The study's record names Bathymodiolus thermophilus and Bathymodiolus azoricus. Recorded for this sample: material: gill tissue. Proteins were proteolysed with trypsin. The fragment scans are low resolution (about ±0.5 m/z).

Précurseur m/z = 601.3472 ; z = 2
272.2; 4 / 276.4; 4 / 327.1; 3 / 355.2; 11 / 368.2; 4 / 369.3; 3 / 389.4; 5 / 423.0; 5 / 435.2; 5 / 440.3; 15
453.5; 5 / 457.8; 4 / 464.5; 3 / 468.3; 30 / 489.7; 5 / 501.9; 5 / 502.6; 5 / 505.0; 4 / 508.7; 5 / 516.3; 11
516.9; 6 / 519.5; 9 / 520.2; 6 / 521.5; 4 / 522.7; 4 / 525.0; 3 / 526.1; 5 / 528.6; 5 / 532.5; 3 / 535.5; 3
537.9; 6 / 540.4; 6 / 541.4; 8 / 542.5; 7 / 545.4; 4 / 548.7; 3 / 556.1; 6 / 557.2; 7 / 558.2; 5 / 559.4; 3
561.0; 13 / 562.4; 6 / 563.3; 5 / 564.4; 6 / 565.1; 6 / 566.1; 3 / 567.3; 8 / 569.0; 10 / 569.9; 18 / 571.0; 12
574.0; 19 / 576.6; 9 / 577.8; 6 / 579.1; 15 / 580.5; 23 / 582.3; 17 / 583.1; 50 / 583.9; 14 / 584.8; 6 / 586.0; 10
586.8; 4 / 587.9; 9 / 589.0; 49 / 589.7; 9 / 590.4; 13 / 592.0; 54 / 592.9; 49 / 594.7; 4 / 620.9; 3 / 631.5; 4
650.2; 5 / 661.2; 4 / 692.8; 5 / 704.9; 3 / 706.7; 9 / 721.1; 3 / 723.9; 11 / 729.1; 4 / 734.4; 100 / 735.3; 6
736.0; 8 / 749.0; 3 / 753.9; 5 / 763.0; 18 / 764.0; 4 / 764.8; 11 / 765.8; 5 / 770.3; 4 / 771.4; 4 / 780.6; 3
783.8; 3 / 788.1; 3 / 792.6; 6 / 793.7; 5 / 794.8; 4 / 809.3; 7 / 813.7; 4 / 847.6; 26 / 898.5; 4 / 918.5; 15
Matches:
1. VALALPEM[+15.9949]TIK - very likely, 90%
PTMs: oxidation on M8; Calculated mass: 1200.6788 Da; Error: +0.9 ppm; Bond coverage: 4 of 10
Marked peaks:
* 355.2 = b4
* 440.3 = a5
* 468.3 = b5
* 516.3 = y9^2
* 592.0 = precursor-H2O^2
* 734.4 = y6
* 735.3 = y6 isotope
* 847.6 = y7
* 918.5 = y8